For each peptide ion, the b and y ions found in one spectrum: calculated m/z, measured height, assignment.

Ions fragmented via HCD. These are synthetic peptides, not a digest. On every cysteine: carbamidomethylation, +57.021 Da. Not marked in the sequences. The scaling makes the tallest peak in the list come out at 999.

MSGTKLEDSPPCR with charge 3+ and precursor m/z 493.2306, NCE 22
175.119: 10 (y1)
219.080: 100 (b2)
265.131: 130 (y4²⁺)
308.647: 20 (y5²⁺)
431.702: 20 (b8²⁺)
432.202: 130 (y3)
475.218: 50 (b9²⁺)
487.224: 170 (y8²⁺)
523.745: 20 (b10²⁺)
529.255: 150 (y4)
551.271: 20 (y9²⁺)
601.795: 20 (y10²⁺)
616.287: 70 (y5)
630.306: 440 (y11²⁺)
673.822: 999 (y12²⁺)
860.357: 20 (y7)
862.398: 20 (b8)
949.430: 60 (b9)
973.441: 20 (y8)

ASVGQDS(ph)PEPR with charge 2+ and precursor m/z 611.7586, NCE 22
175.119: 80 (y1)
272.172: 390 (y2)
315.166: 80 (b4)
443.225: 70 (b5)
483.190: 220 (y8²⁺)
498.267: 260 (y4)
532.724: 999 (y9²⁺)
558.252: 120 (b6)
576.240: 190 (y10²⁺)
665.265: 200 (y5)
725.250: 50 (b7)
780.292: 270 (y6)
908.351: 50 (y7)
951.346: 200 (b9)
965.372: 749 (y8)
1064.441: 70 (y9)

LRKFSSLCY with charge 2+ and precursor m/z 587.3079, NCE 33
182.081: 290 (y1)
270.192: 100 (b2)
316.698: 20 (b5²⁺)
342.112: 999 (y2)
360.214: 40 (b6²⁺)
398.287: 80 (b3)
416.756: 140 (b7²⁺)
455.196: 20 (y3)
496.771: 130 (b8²⁺)
545.356: 70 (b4)
632.388: 90 (b5)
719.420: 200 (b6)
832.504: 470 (b7)
904.423: 10 (y7)
992.535: 40 (b8)

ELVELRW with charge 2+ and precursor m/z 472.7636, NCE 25
205.097: 999 (y1)
243.134: 350 (b2)
342.202: 200 (b3)
351.700: 240 (y5²⁺)
361.198: 200 (y2)
474.282: 569 (y3)
603.325: 889 (y4)
702.393: 719 (y5)

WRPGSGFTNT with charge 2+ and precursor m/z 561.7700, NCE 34
120.066: 287 (y1)
234.108: 300 (y2)
321.161: 75 (b6²⁺)
335.156: 62 (y3)
343.188: 999 (b2)
394.696: 162 (b7²⁺)
445.219: 187 (b8²⁺)
497.262: 25 (b4)
502.241: 50 (b9²⁺)
584.294: 75 (b5)
641.315: 400 (b6)
780.352: 137 (y8)
788.384: 524 (b7)
889.432: 275 (b8)
936.453: 25 (y9)
1003.474: 125 (b9)

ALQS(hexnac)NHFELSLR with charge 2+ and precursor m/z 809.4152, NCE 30
175.119: 200 (y1)
313.187: 410 (b3)
451.248: 220 (y7²⁺)
488.319: 390 (y4)
617.362: 639 (y5)
764.430: 999 (y6)
901.489: 999 (y7)
1015.532: 340 (y8)

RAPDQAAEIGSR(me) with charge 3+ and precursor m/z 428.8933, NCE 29
189.135: 150 (y1)
220.616: 30 (b4²⁺)
223.640: 50 (y4²⁺)
228.146: 150 (b2)
276.167: 80 (y2)
284.646: 280 (b5²⁺)
320.164: 230 (b6²⁺)
333.188: 999 (y3)
355.683: 40 (b7²⁺)
440.225: 659 (b4)
446.272: 829 (y4)
568.284: 969 (b5)
575.315: 889 (y5)
639.321: 659 (b6)
646.352: 609 (y6)
710.358: 280 (b7)
717.389: 190 (y7)
839.401: 340 (b8)

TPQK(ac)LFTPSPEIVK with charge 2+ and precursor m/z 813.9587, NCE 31
147.113: 220 (y1)
199.108: 150 (b2)
246.181: 250 (y2)
327.166: 110 (b3)
359.265: 100 (y3)
488.308: 20 (y4)
497.272: 589 (b4)
585.361: 430 (y5)
610.356: 360 (b5)
634.830: 20 (b11²⁺)
672.393: 100 (y6)
714.909: 60 (y12²⁺)
757.424: 240 (b6)
763.435: 370 (y13²⁺)
769.445: 999 (y7)
858.472: 210 (b7)
870.493: 559 (y8)
1017.562: 859 (y9)
1042.557: 100 (b9)
1130.646: 679 (y10)
1268.652: 130 (b11)
1300.751: 350 (y11)
1381.736: 20 (b12)
1428.810: 100 (y12)
1480.805: 10 (b13)

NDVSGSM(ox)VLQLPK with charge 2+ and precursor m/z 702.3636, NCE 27
147.113: 50 (y1)
230.077: 829 (b2)
244.166: 509 (y2)
329.146: 699 (b3)
357.250: 230 (y3)
416.178: 150 (b4)
473.199: 10 (b5)
485.308: 130 (y4)
494.778: 20 (y9²⁺)
538.294: 80 (y10²⁺)
560.231: 10 (b6)
587.829: 110 (y11²⁺)
598.392: 140 (y5)
697.461: 90 (y6)
707.266: 20 (b7)
806.335: 40 (b8)
844.496: 80 (y7)
919.419: 30 (b9)
931.528: 120 (y8)
988.550: 370 (y9)
1047.478: 40 (b10)
1075.582: 999 (y10)
1160.562: 60 (b11)
1174.650: 130 (y11)

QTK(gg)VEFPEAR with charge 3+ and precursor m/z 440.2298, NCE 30
175.119: 70 (y1)
230.114: 20 (b2)
236.629: 410 (y4²⁺)
246.156: 270 (y2)
310.164: 30 (y5²⁺)
375.199: 180 (y3)
472.251: 999 (y4)
619.320: 160 (y5)
700.362: 20 (b5)
748.362: 70 (y6)
847.431: 20 (y7)